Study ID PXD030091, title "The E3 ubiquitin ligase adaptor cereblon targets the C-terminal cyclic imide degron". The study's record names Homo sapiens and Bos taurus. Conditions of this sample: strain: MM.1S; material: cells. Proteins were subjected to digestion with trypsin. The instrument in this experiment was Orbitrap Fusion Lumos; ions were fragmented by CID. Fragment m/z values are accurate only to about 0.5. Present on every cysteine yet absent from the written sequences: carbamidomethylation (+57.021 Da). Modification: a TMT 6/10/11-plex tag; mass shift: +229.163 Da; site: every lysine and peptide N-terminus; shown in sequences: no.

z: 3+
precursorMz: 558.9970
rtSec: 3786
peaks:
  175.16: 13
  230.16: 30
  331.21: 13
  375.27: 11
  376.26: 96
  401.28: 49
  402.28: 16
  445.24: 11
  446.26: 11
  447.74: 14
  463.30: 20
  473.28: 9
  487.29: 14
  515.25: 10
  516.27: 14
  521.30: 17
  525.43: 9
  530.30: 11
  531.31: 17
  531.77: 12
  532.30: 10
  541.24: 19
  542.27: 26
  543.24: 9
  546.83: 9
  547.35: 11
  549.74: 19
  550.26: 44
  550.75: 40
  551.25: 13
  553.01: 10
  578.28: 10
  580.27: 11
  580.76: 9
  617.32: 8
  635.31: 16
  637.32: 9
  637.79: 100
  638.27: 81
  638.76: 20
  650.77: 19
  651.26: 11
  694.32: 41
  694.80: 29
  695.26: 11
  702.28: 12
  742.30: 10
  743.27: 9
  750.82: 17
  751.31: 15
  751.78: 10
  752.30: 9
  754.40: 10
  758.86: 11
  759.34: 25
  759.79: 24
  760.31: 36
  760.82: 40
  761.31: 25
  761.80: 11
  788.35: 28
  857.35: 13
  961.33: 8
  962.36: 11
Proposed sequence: KLGSEGEDLIR, very likely, 90%
Elemental formula: C67[13C]8H129N17[15N]2O23; Theoretical neutral mass: 1673.9718 Da; Precursor mass error: -1.6 ppm; Share of listed intensity explained: 21%; Backbone bonds with an ion: 5 of 10; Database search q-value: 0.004; From protein: Neutral amino acid transporter A (SLC1A4, P43007); Position in protein: 239-249; Organism: Homo sapiens; Observed mass: 1673.969 Da
What each peak is: 175.16 y1; 401.28 y3; 402.28 y3 13C; 487.29 b5(2+); 516.27 y4; 580.27 b7(2+); 637.79 b8(2+); 694.32 b9(2+); 702.28 y6